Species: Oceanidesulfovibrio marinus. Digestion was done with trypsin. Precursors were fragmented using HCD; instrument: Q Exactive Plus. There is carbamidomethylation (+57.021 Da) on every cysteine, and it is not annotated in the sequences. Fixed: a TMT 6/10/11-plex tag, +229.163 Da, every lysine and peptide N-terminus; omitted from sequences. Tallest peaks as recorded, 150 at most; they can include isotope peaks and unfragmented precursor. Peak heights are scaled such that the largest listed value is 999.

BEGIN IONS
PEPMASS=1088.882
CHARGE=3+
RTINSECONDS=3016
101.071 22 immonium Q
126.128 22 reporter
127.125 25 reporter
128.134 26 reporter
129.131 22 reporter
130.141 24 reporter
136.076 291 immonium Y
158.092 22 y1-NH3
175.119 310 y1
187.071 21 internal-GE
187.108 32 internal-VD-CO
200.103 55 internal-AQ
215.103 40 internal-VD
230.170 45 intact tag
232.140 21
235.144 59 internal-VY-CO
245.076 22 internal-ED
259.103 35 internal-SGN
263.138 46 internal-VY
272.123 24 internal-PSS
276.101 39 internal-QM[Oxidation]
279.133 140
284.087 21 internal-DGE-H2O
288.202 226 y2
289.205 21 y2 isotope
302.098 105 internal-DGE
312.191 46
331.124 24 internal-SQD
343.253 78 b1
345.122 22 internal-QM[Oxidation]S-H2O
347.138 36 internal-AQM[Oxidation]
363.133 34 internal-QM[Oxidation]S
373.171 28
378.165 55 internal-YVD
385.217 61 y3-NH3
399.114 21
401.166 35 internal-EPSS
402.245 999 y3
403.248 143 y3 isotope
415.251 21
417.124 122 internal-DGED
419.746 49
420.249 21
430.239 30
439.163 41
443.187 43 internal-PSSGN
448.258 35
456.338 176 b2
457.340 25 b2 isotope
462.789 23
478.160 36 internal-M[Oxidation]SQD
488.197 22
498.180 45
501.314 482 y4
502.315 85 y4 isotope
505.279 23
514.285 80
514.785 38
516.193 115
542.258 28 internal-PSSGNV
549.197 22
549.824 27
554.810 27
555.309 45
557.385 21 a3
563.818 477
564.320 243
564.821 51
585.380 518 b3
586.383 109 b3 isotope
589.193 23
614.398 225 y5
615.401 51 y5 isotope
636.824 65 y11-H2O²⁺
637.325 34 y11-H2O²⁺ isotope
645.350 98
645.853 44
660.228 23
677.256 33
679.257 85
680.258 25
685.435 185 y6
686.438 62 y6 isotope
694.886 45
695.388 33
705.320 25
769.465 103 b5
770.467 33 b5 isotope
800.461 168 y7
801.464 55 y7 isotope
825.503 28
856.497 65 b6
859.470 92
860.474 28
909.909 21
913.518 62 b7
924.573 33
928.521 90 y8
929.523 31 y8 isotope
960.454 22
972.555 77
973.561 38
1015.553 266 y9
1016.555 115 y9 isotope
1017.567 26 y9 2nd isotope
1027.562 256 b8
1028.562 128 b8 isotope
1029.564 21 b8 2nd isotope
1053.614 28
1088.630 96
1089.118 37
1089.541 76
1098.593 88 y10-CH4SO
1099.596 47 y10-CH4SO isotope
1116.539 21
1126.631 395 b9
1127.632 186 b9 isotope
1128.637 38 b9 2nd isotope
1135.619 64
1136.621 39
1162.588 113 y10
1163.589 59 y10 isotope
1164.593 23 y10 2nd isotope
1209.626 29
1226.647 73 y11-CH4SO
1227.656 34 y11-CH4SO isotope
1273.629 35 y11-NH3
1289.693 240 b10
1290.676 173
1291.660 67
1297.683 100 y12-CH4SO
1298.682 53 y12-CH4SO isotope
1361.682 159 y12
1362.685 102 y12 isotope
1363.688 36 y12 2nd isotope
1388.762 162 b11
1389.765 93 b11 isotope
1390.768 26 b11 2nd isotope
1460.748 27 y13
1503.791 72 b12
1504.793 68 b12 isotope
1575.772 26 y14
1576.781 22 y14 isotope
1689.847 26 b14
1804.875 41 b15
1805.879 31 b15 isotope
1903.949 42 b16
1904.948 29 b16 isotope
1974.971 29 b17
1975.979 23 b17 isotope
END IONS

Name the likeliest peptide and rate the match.
LIEPSSGNVYVDGEDVAQM[Oxidation]SQDALVNLR
Probability: 99%
Other contenders: none